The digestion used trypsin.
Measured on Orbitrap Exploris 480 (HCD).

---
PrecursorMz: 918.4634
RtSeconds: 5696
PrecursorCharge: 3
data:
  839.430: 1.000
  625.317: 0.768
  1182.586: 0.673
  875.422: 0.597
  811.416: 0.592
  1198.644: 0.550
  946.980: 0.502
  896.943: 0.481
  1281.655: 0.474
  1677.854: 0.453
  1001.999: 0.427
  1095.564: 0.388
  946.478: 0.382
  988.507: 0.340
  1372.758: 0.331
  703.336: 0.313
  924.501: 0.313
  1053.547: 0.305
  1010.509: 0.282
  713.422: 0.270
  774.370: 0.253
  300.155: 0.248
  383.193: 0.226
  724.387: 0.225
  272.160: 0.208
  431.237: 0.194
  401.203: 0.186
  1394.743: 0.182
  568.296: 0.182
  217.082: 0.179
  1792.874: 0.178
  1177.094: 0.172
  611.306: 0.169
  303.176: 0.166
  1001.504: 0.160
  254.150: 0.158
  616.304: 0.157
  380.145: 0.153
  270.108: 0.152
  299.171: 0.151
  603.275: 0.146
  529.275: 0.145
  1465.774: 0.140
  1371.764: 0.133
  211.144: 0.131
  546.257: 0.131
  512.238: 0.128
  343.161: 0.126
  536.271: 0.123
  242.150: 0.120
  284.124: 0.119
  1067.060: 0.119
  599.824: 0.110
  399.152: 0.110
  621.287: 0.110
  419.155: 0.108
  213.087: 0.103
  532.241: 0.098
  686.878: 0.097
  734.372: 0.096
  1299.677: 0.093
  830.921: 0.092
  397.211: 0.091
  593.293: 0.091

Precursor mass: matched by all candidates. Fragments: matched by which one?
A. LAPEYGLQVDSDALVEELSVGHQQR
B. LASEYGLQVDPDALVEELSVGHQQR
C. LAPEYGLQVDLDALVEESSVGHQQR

B, peptide LASEYGLQVDPDALVEELSVGHQQR.

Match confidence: 0.99
Peak labels:
  213.087 int(DP)
  217.082 int(SE)
  242.150 int(LQ)
  254.150 b3-H2O
  272.160 b3
  284.124 int(PDA)
  299.171 int(GLQ)
  300.155 int(DAL)
  303.176 y2
  343.161 int(QVD)
  380.145 int(SEY)
  383.193 b4-H2O
  397.211 y7-H2O(2+)
  399.152 int(DPDA)
  401.203 b4
  431.237 y3
  546.257 b5-H2O
  568.296 y4
  593.293 a6
  603.275 b6-H2O
  621.287 b6
  625.317 y5
  724.387 y6
  734.372 b7
  811.416 y7
  830.921 y15-NH3(2+)
  839.430 y15(2+)
  896.943 y16(2+)
  924.501 y8
  946.478 y17(2+)
  946.980 y17(2+) 13C
  1001.504 y18-H2O(2+)
  1001.999 y18-NH3(2+)
  1010.509 y18(2+)
  1053.547 y9
  1067.060 y19(2+)
  1095.564 y20(2+)
  1177.094 y21(2+)
  1182.586 y10
  1281.655 y11
  1394.743 y12
  1465.774 y13
  1677.854 y15
  1792.874 y16
Likely also present: DAMWDQGFTEFQTPIITASSPEGAR (3+), giving y5 529.275, y6 616.304, y7 703.336, y8 774.370, y9 875.422, y10 988.507, y12 1198.644